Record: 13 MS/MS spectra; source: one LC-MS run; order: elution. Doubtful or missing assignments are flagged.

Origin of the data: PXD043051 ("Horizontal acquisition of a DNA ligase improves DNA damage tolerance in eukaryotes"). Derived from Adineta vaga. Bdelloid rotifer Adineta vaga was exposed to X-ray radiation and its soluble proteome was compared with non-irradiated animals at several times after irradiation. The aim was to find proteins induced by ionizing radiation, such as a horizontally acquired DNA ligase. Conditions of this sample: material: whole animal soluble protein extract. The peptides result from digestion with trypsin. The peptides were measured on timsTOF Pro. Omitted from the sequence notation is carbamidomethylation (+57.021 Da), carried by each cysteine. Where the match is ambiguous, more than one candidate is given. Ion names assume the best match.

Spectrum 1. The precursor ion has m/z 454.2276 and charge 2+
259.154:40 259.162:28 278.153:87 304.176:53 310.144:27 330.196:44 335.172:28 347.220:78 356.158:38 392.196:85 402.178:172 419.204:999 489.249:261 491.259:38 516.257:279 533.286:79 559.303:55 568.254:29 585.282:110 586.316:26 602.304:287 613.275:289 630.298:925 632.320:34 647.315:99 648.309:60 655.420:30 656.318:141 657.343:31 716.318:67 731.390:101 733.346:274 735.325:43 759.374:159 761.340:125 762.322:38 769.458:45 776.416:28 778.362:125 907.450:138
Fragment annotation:
y2 278.15
y3 392.20
y4 489.25
b2 304.18
b3 419.20
b4 516.26
b5 630.30
b6 761.34
b3-17 402.18
b5-17 613.28
a5 602.30
a6 733.35
precursor 907.45
Interpretation: RFDPNMK [0.99]
PTMs: none
Theoretical neutral mass: 906.4382 Da
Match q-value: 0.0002

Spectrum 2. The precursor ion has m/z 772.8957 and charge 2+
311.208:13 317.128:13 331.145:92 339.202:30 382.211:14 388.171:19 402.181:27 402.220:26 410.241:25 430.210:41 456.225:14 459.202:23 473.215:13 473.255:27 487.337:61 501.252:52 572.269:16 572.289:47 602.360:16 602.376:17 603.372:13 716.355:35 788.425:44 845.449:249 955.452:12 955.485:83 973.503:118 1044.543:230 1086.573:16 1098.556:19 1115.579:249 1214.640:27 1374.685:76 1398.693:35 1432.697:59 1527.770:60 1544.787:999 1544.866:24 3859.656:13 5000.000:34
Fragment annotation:
y4 487.34
y5 602.36
y7 788.43
y8 845.45
y9 973.50
y10 1044.54
y11 1115.58
y12 1214.64
y13 1374.69
y14(2+) 716.36
b3 331.15
b4 430.21
b5 501.25
b6 572.29
y9-18 955.49
y11-17 1098.56
a4 402.22
a5 473.26
precursor 1544.79
internal-GCV 317.13
internal-CVAA 402.18
Interpretation: LGCVAAQGGEDAIKR [0.99]
PTMs: only the fixed ones
Theoretical neutral mass: 1543.7777 Da
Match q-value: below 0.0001

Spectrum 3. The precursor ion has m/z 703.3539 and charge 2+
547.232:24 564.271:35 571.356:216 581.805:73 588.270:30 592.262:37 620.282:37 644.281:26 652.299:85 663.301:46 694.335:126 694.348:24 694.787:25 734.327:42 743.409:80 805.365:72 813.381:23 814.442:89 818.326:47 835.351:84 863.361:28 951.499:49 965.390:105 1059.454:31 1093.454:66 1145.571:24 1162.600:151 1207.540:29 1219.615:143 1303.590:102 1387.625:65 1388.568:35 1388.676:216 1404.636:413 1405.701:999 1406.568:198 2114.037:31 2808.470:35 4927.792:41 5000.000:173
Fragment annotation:
y5 571.36
y7 743.41
y8 814.44
y9 951.50
y11 1162.60
y11(2+) 581.81
y12 1219.62
b5 592.26
b6 663.30
b8 835.35
y11-17 1145.57
b8-17 818.33
a5 564.27
precursor-18(2+) 694.35
precursor 1405.70
Interpretation: WGPNHAGDPVVTR [0.99]
PTMs: none
Theoretical neutral mass: 1404.6898 Da
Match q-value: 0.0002

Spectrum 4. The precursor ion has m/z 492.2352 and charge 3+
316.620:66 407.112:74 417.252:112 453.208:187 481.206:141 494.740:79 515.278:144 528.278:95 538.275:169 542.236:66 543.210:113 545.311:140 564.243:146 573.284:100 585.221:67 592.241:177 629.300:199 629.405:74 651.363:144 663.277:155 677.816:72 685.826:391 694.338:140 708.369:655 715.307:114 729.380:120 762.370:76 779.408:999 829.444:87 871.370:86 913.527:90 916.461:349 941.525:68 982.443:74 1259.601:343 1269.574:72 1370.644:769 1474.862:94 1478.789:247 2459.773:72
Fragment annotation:
y3 417.25
y4 545.31
y5 708.37
y6 779.41
y7 916.46
y8(2+) 515.28
y10 1259.60
y11(2+) 694.34
y4-17 528.28
y6-17 762.37
y11-17 1370.64
y11-17(2+) 685.83
internal-DDLH 481.21
Interpretation: SQDDLHAYQIER [0.99]
PTMs: none
Theoretical neutral mass: 1473.6848 Da
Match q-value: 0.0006

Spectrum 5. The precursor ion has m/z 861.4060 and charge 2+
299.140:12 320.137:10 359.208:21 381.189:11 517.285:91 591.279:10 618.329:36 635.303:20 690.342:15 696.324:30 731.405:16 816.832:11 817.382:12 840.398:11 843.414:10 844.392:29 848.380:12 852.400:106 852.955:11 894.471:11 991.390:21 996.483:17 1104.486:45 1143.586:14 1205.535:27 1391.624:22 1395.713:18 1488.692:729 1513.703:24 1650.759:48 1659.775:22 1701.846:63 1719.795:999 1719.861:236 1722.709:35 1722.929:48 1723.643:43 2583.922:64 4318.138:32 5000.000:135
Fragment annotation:
y4 517.29
y5 618.33
y6 731.41
y7 894.47
y13 1513.70
y14 1650.76
b4 381.19
b9 991.39
b10 1104.49
b11 1205.54
y14-17(2+) 817.38
precursor-18(2+) 852.40
Interpretation: AHTACTDAYLTPCLK [0.90]
PTMs: only the fixed ones
Theoretical neutral mass: 1720.7913 Da
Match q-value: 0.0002

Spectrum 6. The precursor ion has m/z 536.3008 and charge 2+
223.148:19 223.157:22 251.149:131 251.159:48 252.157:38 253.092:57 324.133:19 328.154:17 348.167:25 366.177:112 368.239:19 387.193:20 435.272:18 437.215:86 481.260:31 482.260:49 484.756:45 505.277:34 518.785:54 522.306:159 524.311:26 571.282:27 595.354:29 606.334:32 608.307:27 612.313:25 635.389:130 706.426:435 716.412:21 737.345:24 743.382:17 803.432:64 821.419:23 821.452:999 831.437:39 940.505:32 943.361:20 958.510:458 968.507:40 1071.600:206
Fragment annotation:
y3 435.27
y4 522.31
y5 635.39
y6 706.43
y7 821.45
y8 958.51
b2 251.15
b3 366.18
b4 437.22
y4-17 505.28
y8-18 940.51
b3-18 348.17
a2 223.16
precursor 1071.60
internal-HD 253.09
internal-HDA 324.13
Interpretation: LHDAISLFR [0.99]
PTMs: none
Theoretical neutral mass: 1070.5873 Da
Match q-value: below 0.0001

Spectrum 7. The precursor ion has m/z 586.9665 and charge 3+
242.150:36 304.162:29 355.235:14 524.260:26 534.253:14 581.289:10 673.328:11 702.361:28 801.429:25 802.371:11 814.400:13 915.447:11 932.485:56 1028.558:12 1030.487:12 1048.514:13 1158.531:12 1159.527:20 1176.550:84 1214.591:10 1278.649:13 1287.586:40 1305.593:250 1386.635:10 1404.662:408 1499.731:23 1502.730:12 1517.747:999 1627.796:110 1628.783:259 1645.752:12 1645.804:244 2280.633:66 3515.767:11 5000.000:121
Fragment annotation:
y2 304.16
y4 534.25
y7 932.49
y8(2+) 524.26
y9 1176.55
y10 1305.59
y11 1404.66
y12 1517.75
y13 1645.80
b2 242.15
b3 355.24
y5-17 673.33
y6-17 802.37
y7-17 915.45
y8-17 1030.49
y9-18 1158.53
y9-17 1159.53
y10-18 1287.59
y12-18 1499.73
y13-18 1627.80
y13-17 1628.78
y13-18(2+) 814.40
precursor-17(3+) 581.29
Interpretation: IQLVEEDLERTEER [0.99]
PTMs: none
Theoretical neutral mass: 1757.8796 Da
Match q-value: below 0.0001

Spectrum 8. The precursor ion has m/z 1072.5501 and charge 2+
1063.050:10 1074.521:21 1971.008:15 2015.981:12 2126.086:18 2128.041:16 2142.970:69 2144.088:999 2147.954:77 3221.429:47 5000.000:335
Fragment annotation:
precursor 2144.09
Interpretation: IFDQVEEITKEHGDEVKK [0.60]

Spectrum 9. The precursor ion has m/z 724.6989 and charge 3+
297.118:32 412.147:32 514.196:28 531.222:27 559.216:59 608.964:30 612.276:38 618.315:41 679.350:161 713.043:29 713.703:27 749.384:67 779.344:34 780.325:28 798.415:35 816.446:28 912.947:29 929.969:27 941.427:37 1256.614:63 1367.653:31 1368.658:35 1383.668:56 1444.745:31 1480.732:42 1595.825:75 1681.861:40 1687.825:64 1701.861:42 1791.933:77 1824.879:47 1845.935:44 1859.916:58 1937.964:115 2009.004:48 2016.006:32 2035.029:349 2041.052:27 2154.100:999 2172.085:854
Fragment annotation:
y11 1444.75
y13 1687.83
y14 1824.88
y14(2+) 912.95
y14(3+) 608.96
y15 1937.96
y16 2035.03
precursor 2172.09
Interpretation: HPLHQDLYYFPFRPADR [0.90]
PTMs: none
Theoretical neutral mass: 2171.0701 Da
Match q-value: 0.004

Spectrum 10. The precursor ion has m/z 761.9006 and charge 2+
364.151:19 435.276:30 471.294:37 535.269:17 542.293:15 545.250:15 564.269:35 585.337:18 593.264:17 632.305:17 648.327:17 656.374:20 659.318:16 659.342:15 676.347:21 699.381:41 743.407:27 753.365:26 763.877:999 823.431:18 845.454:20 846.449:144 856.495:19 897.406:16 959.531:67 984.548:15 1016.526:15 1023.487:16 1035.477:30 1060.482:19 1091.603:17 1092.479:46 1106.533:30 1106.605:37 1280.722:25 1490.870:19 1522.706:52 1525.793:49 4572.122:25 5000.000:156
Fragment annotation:
y4 471.29
y5 585.34
y6 699.38
y7 846.45
y8 959.53
y9 1106.61
b5 564.27
b6-18 659.34
b9-17 1035.48
Interpretation: LSSEFIFNNPNIK [0.99]
PTMs: none
Theoretical neutral mass: 1521.7827 Da
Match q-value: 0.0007

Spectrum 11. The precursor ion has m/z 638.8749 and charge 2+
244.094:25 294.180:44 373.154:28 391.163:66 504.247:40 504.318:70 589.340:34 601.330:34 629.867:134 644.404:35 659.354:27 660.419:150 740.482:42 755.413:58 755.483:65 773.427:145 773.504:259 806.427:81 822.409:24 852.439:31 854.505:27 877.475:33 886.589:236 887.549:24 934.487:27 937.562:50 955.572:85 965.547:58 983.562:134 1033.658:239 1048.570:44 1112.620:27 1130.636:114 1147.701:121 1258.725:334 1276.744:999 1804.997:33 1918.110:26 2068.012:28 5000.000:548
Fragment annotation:
y2 294.18
y4 504.32
y5 660.42
y6 773.50
y7 886.59
y8 1033.66
y9 1147.70
b2 244.09
b3 391.16
b4 504.25
b6 773.43
b8 983.56
b9 1130.64
b3-18 373.15
b6-18 755.41
b8-18 965.55
b9-18 1112.62
a8 955.57
precursor-18(2+) 629.87
precursor 1276.74
Interpretation: ENFLLRPIFK [0.99]
PTMs: none
Theoretical neutral mass: 1275.7339 Da
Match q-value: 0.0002

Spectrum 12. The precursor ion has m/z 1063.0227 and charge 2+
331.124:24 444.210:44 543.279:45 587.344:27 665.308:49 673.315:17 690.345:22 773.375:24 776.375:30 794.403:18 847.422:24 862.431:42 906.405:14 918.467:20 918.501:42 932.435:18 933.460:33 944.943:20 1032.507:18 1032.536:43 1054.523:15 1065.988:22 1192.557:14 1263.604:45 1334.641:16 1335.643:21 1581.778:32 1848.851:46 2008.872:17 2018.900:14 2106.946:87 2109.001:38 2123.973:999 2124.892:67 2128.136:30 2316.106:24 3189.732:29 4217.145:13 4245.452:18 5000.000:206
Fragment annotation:
y5 587.34
y8 918.50
y9 1032.54
y10 1192.56
y11 1263.60
y12 1334.64
b3 331.12
b4 444.21
b5 543.28
b6 690.35
b8 862.43
b9 933.46
b6-17 673.32
b7-18 773.38
y12+i 1335.64
Interpretation: SNEIVFTAACNPAYTEIPK [0.99]
PTMs: only the fixed ones
Theoretical neutral mass: 2124.0198 Da
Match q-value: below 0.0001

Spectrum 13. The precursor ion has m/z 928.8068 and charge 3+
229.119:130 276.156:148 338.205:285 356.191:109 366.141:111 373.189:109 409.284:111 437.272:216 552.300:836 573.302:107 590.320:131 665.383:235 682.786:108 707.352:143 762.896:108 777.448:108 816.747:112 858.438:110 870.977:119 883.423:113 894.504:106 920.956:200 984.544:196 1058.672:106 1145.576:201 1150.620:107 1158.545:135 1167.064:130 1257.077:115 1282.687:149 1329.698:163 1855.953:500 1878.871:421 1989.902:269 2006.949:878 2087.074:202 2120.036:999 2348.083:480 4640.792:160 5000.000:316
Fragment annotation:
y2 276.16
y10 1145.58
y10(2+) 573.30
y16 1878.87
y17 2006.95
y18 2120.04
y20 2348.08
b3 338.21
b4 437.27
b5 552.30
b6 665.38
y17-17 1989.90
internal-DI 229.12
internal-LQN 356.19
Interpretation: [Gln->pyro-Glu]-QLLVDILQNDEEFVTGLHNAYIEK [0.90]
PTMs: cyclisation to pyroglutamate on the N-terminus
Theoretical neutral mass: 2783.4018 Da
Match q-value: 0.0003